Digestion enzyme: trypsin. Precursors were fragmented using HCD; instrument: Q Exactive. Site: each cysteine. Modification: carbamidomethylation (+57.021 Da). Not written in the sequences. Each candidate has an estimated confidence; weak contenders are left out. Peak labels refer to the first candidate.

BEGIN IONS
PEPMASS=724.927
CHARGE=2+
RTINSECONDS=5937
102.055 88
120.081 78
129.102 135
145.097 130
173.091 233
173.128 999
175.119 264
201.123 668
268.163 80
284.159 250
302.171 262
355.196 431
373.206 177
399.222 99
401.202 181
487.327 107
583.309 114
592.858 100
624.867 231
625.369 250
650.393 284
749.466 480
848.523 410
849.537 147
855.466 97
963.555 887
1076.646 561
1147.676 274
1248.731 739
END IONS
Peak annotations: int. TA-CO 145.097; int. TA 173.091; a2 173.128; y1 175.119; b2 201.123; b3-H2O 284.159; b3 302.171; b4-H2O 355.196; b4 373.206; int. ALDV 399.222; int. TALD 401.202; y4 487.327; b6-H2O 583.309; y11++ 624.867; y11++ isotope 625.369; y5 650.393; y6 749.466; y7 848.523; y8 963.555; y9 1076.646; y10 1147.676; y11 1248.731
Top hit: TVTALDVVYALKR
Assignment confidence: almost certain
PTMs: none | Bond coverage: 9 of 12